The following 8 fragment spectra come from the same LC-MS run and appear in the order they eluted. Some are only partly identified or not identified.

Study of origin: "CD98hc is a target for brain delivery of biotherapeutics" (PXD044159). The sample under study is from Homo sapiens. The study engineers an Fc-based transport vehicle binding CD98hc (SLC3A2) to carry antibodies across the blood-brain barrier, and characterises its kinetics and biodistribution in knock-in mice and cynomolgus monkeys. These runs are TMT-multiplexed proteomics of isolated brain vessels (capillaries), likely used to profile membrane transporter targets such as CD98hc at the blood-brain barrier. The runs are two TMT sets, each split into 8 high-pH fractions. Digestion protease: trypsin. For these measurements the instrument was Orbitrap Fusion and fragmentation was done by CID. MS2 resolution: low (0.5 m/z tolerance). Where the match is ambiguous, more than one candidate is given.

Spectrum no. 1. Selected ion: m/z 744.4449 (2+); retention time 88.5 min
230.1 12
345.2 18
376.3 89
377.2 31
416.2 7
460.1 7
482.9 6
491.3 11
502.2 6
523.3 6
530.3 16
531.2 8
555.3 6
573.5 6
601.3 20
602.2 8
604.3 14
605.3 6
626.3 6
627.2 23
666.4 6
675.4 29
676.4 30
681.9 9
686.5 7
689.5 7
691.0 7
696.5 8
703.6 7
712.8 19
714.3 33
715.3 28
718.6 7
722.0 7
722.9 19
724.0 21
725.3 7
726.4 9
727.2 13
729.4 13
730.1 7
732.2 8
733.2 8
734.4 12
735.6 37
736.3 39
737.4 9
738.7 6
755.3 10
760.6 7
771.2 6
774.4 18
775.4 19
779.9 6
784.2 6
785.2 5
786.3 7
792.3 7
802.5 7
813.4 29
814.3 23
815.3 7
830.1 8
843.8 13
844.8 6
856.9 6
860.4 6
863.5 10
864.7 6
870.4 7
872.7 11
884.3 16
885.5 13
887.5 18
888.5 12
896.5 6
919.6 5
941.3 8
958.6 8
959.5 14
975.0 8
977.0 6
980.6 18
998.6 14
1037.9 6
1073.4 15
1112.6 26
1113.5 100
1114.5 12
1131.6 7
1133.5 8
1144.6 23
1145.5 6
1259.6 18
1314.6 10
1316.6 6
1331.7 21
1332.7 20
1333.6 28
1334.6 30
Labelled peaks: {"b1": 345.2, "y1": 376.3, "y1 isotope": 377.2, "y2": 491.3, "a3": 502.2, "b3": 530.3, "b4": 601.3, "b4 isotope": 602.2, "y3": 604.3, "y3 isotope": 605.3, "y4": 675.4, "b5": 714.3, "precursor-H2O++": 735.6, "precursor-NH3++": 736.3, "y5": 774.4, "b6": 813.4, "y6-NH3": 870.4, "b7": 884.3, "y6": 887.5, "y6 isotope": 888.5, "y7": 958.6, "b9": 1112.6}
Match: [+229.1629]-N[+0.9840]GQALVALDK[+229.1629]
Assignment confidence: 0.90
Other possibilities: [+229.1629]-NGQ[+0.9840]ALVALDK[+229.1629] 0.05

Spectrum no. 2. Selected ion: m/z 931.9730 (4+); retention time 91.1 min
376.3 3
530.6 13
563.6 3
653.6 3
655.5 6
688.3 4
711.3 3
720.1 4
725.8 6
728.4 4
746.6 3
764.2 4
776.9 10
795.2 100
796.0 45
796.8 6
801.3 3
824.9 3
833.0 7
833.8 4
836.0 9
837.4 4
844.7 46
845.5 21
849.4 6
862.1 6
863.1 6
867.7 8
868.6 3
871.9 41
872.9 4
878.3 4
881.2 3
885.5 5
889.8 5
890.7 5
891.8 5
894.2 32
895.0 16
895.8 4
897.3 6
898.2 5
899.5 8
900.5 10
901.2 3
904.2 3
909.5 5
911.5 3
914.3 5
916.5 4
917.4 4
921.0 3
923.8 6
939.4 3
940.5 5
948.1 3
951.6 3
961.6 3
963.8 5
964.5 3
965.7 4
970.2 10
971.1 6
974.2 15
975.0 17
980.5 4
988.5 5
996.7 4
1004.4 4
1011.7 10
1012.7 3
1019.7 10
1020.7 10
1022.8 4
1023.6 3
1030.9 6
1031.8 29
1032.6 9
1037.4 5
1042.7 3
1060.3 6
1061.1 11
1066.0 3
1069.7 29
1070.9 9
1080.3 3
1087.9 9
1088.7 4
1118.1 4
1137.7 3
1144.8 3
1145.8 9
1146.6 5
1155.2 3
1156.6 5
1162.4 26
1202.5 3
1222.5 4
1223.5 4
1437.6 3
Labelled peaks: {"y1": 376.3, "y12++": 795.2, "b8": 837.4, "y13++": 844.7, "y21-H2O+++": 871.9, "y14++": 894.2, "y5": 899.5, "b26+++": 900.5, "b18++": 970.2, "y15++": 974.2, "b19++": 1019.7, "b10": 1037.4, "y17++": 1087.9, "b12": 1222.5, "b12 isotope": 1223.5}
Match: IEPSSSHVAEGQTLDLNC[+57.0215]VVPGQAHAQVTWHK[+229.1629]
Assignment confidence: 0.99
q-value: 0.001

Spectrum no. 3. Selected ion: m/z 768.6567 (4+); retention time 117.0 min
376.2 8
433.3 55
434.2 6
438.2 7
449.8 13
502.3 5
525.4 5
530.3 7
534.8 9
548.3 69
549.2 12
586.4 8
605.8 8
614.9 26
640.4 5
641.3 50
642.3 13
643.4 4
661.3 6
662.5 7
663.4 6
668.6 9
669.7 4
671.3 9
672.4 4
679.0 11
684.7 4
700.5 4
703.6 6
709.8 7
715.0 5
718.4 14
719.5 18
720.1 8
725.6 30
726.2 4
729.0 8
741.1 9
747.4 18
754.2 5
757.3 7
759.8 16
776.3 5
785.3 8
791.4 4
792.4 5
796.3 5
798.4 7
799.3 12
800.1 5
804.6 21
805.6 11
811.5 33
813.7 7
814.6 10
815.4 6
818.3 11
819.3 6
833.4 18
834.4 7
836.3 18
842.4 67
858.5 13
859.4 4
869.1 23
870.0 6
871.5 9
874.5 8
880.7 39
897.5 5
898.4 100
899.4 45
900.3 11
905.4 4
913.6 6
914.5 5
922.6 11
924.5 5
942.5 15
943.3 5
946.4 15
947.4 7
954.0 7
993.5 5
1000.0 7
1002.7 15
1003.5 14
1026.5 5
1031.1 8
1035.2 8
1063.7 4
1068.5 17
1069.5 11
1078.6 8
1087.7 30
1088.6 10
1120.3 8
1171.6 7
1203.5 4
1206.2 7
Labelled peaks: {"y1": 376.2, "y2": 433.3, "y2 isotope": 434.2, "y3": 548.3, "y3 isotope": 549.2, "y11++": 614.9, "b5": 641.3, "b5 isotope": 642.3, "y4": 661.3, "y12++": 679.0, "y5": 718.4, "b7": 811.5, "y6": 833.4, "y6 isotope": 834.4, "b17++": 858.5, "y16++": 869.1, "y17++": 897.5, "b8": 898.4, "b8 isotope": 899.4, "b18++": 922.6, "y7": 946.4, "y7 isotope": 947.4, "y18++": 954.0, "y19++": 1002.7, "y8": 1003.5, "y20++": 1031.1, "b21++": 1035.2, "b10": 1068.5, "b10 isotope": 1069.5, "y21++": 1087.7, "y10": 1171.6}
Match: [+229.1629]-GPSGLP[+15.9949]GSP[+15.9949]GPP[+15.9949]GPP[+15.9949]GIQGPAGLDGLDGK[+229.1629]
Assignment confidence: 0.65
Other possibilities: none of these 0.35

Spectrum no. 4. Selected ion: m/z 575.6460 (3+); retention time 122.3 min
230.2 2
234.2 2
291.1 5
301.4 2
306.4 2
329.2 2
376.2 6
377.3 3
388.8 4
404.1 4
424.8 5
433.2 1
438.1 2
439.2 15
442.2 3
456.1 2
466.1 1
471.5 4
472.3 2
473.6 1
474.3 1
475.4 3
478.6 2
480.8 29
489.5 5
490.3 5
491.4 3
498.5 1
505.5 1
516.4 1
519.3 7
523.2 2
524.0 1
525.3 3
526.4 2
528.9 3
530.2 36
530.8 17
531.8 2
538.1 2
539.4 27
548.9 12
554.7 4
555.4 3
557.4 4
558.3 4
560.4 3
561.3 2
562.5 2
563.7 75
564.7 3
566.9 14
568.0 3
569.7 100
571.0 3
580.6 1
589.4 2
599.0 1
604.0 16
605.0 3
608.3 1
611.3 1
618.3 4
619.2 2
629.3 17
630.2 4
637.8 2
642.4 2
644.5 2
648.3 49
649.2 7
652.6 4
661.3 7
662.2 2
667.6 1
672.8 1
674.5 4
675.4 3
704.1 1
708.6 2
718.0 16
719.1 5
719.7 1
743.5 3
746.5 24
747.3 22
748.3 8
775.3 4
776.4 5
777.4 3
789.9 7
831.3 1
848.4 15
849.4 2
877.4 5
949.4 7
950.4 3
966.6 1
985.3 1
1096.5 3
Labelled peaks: {"y1": 376.2, "y6++": 424.8, "b7++": 439.2, "b8-H2O++": 480.8, "b9-H2O++": 530.2, "b9++": 539.4, "precursor-H2O+++": 569.7, "y4": 648.3, "y4 isotope": 649.2, "b6": 746.5, "y5": 747.3, "y5 isotope": 748.3, "y6": 848.4, "y6 isotope": 849.4, "b7": 877.4}
Match: [+229.1629]-GN[+0.9840]SSLGMTVSANK[+229.1629]
Assignment confidence: 0.80
Other possibilities: none of these 0.20

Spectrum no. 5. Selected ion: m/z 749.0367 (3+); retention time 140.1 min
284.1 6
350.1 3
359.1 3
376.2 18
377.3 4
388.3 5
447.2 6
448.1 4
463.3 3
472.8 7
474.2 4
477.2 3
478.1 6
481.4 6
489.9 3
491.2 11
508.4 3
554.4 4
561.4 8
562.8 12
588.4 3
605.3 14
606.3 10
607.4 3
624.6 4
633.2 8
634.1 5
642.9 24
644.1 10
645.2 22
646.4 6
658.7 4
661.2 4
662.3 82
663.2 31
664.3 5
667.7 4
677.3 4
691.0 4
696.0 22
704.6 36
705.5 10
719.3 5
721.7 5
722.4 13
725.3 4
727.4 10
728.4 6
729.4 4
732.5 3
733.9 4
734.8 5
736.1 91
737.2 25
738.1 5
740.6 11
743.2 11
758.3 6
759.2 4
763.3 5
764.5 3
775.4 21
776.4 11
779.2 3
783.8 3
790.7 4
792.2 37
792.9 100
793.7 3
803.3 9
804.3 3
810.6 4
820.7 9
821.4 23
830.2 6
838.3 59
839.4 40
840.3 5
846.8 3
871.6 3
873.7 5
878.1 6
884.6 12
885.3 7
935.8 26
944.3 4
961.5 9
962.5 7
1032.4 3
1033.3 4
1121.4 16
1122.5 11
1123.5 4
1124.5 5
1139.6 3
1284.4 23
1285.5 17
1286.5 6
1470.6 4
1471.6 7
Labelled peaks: {"y1": 376.2, "y1 isotope": 377.3, "y2 or b2-NH3": 491.2, "b8++": 561.4, "y7++": 562.8, "y3": 605.3, "b9++": 642.9, "y4-NH3": 645.2, "y4-NH3 isotope": 646.4, "y4": 662.3, "y4 isotope": 663.2, "y10++": 704.6, "b4": 725.3, "b10++": 736.1, "precursor-H2O+++": 743.2, "y5-NH3": 758.3, "y5": 775.4, "y5 isotope": 776.4, "b11++": 792.2, "b12++": 820.7, "b5": 838.3, "b5 isotope": 839.4, "b14++": 935.8, "y6": 961.5, "y6 isotope": 962.5, "b8": 1121.4, "b8 isotope": 1122.5, "y7": 1124.5, "b9": 1284.4, "b9 isotope": 1285.5, "b10": 1470.6}
Match: [+229.1629]-N[+0.9840]YC[+57.0215]GLPGEYWLGNDK[+229.1629]
Assignment confidence: 0.95
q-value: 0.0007

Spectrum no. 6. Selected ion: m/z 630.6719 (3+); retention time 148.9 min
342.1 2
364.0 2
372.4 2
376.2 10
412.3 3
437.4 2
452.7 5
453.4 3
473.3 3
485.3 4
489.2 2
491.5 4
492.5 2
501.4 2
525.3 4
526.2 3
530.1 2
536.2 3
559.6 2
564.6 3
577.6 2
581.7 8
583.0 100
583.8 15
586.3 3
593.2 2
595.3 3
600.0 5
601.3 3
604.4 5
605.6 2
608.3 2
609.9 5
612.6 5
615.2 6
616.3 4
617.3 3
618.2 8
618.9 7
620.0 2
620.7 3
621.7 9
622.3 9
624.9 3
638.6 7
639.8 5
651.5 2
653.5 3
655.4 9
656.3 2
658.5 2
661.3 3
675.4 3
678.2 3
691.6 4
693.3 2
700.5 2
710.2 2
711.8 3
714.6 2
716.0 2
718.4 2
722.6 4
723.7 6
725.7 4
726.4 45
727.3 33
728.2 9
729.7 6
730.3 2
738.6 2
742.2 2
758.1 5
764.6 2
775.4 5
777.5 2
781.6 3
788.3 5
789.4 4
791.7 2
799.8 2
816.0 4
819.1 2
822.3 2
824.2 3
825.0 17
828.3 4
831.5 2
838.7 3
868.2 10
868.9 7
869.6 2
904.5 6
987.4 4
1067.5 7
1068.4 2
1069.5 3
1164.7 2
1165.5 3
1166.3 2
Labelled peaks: {"y3": 342.1, "y10++": 583.0, "y5": 615.2, "y11++": 618.2, "b5": 655.4, "b5 isotope": 656.3, "b6": 726.4, "b15++": 868.2, "y9": 1067.5, "y9 isotope": 1068.4}
Match: [+229.1629]-AAPGEAPPELLC[+57.0215]LVSH
Assignment confidence: 0.99
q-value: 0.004

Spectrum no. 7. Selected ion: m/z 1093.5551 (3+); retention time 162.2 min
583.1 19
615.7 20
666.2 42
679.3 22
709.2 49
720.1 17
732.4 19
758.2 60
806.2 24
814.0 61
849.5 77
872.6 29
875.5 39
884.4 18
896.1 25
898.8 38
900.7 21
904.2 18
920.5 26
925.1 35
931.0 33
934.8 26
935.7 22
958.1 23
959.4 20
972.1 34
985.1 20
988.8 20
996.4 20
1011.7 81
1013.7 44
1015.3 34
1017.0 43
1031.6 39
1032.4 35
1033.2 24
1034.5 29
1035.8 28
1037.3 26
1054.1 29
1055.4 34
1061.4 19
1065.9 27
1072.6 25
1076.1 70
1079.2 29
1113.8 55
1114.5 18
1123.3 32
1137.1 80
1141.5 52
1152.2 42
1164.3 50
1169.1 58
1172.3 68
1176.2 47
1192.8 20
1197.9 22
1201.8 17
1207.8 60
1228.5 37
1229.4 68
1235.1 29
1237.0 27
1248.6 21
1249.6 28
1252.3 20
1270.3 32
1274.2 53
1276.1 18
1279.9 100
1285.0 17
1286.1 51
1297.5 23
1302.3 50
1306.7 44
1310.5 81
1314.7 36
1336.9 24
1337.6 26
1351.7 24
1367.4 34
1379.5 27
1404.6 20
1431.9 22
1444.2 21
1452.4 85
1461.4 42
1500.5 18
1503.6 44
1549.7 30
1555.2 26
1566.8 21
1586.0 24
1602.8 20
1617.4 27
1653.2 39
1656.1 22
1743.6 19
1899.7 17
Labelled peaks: {"y6": 709.2, "b6": 920.5, "b15++": 958.1, "y17++": 959.4, "y9": 1034.5, "b17++": 1065.9, "b18++": 1123.3, "b20++": 1229.4, "b9": 1248.6, "y11": 1249.6, "y23++": 1279.9, "b21++": 1286.1, "y24++": 1337.6, "b24++": 1452.4, "b25-H2O++": 1500.5}
Match: [+229.1629]-VLYDAEISQIHQ[+0.9840]SVTDTNVILSMDNSR
Assignment confidence: 0.45
Other possibilities: [+229.1629]-VLYDAEISQIHQSVTDTNVILSMDNSR isolated at M+1 0.20; none of these 0.35

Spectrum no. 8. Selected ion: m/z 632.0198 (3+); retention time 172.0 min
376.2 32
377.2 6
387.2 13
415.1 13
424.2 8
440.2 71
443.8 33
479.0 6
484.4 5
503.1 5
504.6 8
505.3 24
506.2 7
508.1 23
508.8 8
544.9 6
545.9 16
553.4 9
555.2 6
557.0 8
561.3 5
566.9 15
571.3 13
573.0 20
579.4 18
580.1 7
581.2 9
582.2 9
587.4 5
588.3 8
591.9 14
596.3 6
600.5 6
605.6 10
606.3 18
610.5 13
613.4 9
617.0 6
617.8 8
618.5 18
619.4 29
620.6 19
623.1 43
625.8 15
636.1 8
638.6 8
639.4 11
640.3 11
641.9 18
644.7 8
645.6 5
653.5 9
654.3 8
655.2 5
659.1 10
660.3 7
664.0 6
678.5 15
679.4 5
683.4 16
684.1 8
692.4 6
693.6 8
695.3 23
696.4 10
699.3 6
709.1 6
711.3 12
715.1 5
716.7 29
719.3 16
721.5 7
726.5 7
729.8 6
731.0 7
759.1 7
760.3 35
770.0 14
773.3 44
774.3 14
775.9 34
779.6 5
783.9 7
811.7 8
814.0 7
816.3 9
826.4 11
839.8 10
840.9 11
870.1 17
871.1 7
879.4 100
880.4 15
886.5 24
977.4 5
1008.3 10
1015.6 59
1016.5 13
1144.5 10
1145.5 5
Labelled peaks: {"y8++": 440.2, "b6++": 443.8, "y4": 484.4, "b8++": 557.0, "y10++": 561.3, "b9++": 606.3, "y11++": 617.8, "b10++": 641.9, "y6": 683.4, "b12++": 770.0, "b5": 773.3, "b5 isotope": 774.3, "b13++": 826.4, "b14++": 870.1, "y8": 879.4, "y8 isotope": 880.4, "b6": 886.5, "y9": 1008.3, "b7": 1015.6, "b7 isotope": 1016.5}
Match: [+229.1629]-TIESILEPVAQQISH
Assignment confidence: 0.99
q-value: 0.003